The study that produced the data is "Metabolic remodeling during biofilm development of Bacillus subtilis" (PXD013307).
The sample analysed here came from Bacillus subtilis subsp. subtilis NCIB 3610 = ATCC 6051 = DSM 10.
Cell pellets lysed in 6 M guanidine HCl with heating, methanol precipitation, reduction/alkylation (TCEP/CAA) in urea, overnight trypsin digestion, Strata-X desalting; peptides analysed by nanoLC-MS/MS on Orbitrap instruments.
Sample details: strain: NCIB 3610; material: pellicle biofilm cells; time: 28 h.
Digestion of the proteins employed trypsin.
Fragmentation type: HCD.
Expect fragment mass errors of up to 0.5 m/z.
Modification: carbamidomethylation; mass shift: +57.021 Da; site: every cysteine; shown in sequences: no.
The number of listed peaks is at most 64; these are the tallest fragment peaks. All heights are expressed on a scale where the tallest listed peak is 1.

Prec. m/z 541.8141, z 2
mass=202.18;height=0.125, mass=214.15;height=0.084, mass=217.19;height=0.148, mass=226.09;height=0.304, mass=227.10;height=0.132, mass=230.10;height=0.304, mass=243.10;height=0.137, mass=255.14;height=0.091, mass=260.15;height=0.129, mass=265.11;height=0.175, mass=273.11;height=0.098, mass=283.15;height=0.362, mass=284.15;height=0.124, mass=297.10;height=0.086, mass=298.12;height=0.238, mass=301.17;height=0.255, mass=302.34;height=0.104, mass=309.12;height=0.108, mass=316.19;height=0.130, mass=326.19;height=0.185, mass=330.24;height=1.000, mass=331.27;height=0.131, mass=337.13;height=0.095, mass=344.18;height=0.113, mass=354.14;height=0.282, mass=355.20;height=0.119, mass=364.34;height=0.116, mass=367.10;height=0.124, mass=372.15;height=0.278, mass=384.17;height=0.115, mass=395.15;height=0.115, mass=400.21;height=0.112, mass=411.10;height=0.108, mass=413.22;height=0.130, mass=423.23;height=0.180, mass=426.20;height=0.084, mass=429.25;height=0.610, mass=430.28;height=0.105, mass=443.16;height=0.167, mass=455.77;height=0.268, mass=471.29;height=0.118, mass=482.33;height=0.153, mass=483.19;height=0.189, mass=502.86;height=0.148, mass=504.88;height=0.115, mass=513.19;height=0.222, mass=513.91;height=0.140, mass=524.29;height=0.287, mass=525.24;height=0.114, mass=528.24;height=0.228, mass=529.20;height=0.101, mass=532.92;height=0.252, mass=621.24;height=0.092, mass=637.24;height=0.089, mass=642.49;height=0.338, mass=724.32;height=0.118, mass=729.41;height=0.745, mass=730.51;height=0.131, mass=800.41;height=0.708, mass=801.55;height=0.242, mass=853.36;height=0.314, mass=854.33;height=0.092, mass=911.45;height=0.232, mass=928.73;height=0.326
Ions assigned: no ion series assigned
Possible identities: no confident match
Observed mass: 1081.614 Da